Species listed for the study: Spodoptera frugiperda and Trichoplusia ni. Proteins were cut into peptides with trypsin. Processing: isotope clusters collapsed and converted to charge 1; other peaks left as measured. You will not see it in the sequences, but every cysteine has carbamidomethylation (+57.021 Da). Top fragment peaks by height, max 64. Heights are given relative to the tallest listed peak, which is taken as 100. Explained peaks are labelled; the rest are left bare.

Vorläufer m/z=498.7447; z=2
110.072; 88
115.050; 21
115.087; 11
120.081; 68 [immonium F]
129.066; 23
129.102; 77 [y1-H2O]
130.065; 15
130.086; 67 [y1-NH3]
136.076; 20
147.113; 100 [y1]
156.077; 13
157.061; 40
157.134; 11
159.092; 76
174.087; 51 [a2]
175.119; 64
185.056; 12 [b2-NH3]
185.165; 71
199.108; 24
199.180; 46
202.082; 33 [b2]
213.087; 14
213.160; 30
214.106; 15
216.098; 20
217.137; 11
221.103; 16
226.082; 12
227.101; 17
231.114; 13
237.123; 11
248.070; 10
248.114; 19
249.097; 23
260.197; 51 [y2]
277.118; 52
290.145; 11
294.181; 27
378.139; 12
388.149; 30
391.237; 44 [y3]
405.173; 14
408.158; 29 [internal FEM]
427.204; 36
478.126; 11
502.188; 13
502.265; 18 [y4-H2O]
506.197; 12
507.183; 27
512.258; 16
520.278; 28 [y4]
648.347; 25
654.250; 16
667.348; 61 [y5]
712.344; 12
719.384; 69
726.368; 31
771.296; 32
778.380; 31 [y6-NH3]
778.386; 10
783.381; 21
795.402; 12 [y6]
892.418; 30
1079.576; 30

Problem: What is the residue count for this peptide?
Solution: The peptide has 8 residues.

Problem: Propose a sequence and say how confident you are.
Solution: NSQFEMLK
How sure: 0.99

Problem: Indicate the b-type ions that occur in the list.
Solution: b2.